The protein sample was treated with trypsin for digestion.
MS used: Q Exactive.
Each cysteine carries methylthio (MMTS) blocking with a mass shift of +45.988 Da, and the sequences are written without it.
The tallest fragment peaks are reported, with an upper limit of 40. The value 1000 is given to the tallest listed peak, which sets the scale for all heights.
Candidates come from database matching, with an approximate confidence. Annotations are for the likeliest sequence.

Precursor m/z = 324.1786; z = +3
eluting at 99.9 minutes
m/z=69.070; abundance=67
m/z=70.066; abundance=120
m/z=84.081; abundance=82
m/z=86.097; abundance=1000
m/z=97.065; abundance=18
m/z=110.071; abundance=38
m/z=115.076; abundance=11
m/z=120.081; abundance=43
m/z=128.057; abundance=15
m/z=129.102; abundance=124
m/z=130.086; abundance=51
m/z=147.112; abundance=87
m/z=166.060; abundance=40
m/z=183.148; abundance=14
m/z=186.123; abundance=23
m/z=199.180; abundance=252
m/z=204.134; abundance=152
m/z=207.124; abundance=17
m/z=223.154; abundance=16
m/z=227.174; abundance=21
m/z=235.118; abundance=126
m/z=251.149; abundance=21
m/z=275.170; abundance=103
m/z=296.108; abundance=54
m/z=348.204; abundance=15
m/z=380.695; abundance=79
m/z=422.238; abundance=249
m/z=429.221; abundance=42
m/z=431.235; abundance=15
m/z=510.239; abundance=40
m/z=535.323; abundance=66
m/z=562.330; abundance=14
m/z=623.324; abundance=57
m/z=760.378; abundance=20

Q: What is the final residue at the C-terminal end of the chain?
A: Residue: lysine (K).

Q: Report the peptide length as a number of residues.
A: Residues: 8.

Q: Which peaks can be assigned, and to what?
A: 70.07 Imm-P, 84.08 Imm-K-NH3, 86.10 Imm-L/I, 110.07 Imm-H, 129.10 y1-H2O, 130.09 y1-NH3, 147.11 y1, 183.15 a2, 207.12 int PH-CO, 223.15 int HI-CO, 235.12 int PH, 251.15 int HI, 296.11 y2, 348.20 b3, 380.70 y6++, 429.22 y7++, 510.24 y4, 562.33 b5, 623.32 y5, 760.38 y6

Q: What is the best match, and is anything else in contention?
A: IPHITLCK, very strong, 99%

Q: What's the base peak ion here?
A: The signal at m/z 86.097 corresponds to Imm-L/I, namely the immonium ion of leucine or isoleucine.

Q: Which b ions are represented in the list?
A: b3 and b5.

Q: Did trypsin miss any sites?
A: None.

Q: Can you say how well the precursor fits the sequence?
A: The calculated m/z is 324.1786, so the error is 0.0 ppm.